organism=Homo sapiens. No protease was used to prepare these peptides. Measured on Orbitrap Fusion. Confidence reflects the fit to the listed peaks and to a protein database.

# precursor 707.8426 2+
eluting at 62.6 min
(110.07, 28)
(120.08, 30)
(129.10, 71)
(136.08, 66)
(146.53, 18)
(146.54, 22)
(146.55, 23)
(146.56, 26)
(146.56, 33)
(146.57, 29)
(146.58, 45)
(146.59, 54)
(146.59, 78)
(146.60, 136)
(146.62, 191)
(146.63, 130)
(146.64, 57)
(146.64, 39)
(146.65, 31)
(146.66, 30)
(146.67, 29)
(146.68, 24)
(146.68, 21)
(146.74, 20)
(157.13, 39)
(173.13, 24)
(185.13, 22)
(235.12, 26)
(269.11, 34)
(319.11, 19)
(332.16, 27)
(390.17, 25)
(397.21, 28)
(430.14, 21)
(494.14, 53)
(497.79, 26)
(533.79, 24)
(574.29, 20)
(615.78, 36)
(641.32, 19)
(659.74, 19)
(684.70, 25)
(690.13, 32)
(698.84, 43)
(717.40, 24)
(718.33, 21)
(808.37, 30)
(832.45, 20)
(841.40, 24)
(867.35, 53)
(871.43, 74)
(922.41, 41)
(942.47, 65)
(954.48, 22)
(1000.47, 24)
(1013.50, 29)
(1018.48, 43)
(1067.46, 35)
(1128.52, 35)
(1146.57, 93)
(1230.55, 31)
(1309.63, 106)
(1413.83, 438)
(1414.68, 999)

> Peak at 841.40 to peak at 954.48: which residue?
Delta = 113.08; match: leucine or isoleucine (L/I) (residue mass 113.08).

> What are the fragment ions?
269.11 y2 +YS, 397.21 y3 +K, 841.40 y7, 954.48 y8 +L, 1230.55 y10 +M(ox)E, 615.78 y10++, 185.13 b2 +AI, 332.16 b3 +M(ox), 574.29 b5 +EL, 1018.48 b9, 1146.57 b10 +K, 1309.63 b11 +Y, 1000.47 b9-H2O, 157.13 a2, 698.84 prec-H2O++, 1414.68 prec, 136.08 immonium Y

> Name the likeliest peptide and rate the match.
* AIM(ox)ELDDTLKYS | secure, 99%

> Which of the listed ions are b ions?
b2, b3, b5, b9, b10 and b11.